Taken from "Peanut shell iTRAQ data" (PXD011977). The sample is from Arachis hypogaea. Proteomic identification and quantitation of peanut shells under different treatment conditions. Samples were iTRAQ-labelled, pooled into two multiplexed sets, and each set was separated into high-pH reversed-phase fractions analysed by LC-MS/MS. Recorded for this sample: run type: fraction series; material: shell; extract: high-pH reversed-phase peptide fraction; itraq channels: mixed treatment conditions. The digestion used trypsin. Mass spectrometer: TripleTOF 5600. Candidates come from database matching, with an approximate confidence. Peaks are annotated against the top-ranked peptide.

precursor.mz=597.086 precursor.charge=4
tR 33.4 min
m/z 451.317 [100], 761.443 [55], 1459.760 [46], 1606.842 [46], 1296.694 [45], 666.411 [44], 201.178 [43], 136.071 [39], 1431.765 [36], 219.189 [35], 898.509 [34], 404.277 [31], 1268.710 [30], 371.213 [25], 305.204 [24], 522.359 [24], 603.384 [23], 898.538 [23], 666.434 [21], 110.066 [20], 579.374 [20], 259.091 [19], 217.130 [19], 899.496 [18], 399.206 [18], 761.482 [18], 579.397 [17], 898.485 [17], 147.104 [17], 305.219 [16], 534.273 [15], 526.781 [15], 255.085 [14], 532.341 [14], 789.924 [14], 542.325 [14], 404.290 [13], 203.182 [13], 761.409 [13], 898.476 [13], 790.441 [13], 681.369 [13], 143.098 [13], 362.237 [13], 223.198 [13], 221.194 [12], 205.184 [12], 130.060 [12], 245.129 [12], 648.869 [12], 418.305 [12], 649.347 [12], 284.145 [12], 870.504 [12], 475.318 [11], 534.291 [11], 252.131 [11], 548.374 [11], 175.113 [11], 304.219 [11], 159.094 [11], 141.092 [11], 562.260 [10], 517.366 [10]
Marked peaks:
451.317: y1 +K(+304.21)
522.359: y2 +A
579.374: y3 +G
666.411: y4 +S
404.277: b1 +(+304.21)-V
761.443: b4 +ELD
898.485: b5 +H
526.781: b7^2+ +PG
1296.694: b9 +PF
1459.760: b10 +Y
1606.842: b11 +F
761.482: y5-H2O
870.504: a5
1431.765: a10
399.206: PGPF internal
899.496: b5 iso1
Sequence: (+304.21)-VELDHPGPFYFISGAK(+304.21)
Probability correct: 0.98
Not ruled out: none
Chemical formula: C99[13C]14H169N25[15N]2O29
Monoisotopic mass: 2384.2990 Da
Matched intensity: 41%
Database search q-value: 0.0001
Neutral mass: 2384.315 Da
Residues whose order the peaks leave open: E2-D4, P6-G7, P8-F9